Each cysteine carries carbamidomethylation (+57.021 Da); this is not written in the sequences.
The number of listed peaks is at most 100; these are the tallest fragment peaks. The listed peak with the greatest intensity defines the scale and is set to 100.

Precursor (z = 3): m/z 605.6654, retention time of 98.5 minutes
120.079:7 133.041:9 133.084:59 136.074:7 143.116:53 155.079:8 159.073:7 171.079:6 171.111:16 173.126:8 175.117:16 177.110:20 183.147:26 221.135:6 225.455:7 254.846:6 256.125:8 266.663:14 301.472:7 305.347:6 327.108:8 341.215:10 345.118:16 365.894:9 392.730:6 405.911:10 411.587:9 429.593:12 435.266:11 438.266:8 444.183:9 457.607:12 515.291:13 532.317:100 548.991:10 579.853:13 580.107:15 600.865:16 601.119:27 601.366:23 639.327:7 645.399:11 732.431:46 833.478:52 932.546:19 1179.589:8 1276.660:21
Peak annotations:
* 175.117 = y1
* 435.266 = y3
* 532.317 = y4
* 266.663 = y4^2+
* 645.399 = y5
* 732.431 = y6
* 833.478 = y7
* 932.546 = y8
* 1276.660 = y11
* 171.111 = b2
* 515.291 = y4-NH3
* 143.116 = a2
* 155.079 = internal GP
* 159.073 = internal TG
* 256.125 = internal TGP
* 327.108 = internal PSC-H2O
* 345.118 = internal PSC
* 444.183 = internal PSCV
* 120.079 = imm(F)
* 133.041 = imm(C(cam))
Proposed peptides:
  GITGPIPSCVTSLPFLR [confident, 99%]
Modified residues: only the fixed ones
Calculated mass: 1813.9760 Da
Precursor mass error: -0.9 ppm
Share of listed intensity explained: 56%
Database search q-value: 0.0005
Neutral mass: 1813.974 Da
Residues the ladder does not order: G1-I2, T3-I6, P7-C9, F15-L16

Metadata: Conditions of this sample: organism: Nicotiana benthamiana. For digestion, trypsin was used. Spectra from Orbitrap Exploris 480, fragmentation method HCD.